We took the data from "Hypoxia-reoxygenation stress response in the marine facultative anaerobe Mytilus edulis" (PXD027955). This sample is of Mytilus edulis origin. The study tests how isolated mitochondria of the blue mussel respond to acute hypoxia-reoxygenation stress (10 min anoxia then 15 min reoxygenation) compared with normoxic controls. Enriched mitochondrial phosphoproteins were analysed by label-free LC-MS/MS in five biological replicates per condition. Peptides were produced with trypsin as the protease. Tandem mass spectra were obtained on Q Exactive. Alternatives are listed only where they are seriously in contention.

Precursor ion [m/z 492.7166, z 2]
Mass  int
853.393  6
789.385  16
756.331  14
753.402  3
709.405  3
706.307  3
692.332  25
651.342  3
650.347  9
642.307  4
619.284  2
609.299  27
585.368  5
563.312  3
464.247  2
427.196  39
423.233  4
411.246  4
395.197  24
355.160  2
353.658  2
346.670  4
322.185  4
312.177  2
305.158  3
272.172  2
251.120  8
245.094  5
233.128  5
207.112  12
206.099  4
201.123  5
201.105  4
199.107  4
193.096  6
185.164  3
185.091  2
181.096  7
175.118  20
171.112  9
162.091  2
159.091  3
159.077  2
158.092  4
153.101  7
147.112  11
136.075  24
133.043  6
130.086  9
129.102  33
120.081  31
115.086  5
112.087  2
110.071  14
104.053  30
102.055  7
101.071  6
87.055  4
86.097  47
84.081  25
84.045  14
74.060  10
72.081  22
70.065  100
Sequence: MPM(+15.99)DATFR
Match confidence: 99%
Chemical formula: C41H65N11O13S2; Monoisotopic mass: 983.4205 Da; Backbone bonds with an ion: 6 of 7; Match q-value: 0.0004; Organism: Mytilus edulis
Peak labels: 175.118 = y1+ +R, 322.185 = y2+ +F, 423.233 = y3+ +T, 609.299 = y5+ +DA, 756.331 = y6+ +M(+15.99), 853.393 = y7+ +P, 427.196 = y7++, 158.092 = y1-NH3+, 692.332 = y6-CH4SO+, 789.385 = y7-CH4SO+, 395.197 = y7-CH4SO++, 201.105 = a2+, 70.065 = imm P, 74.060 = imm T, 104.053 = imm M, 112.087 = imm R-NH3, 120.081 = imm F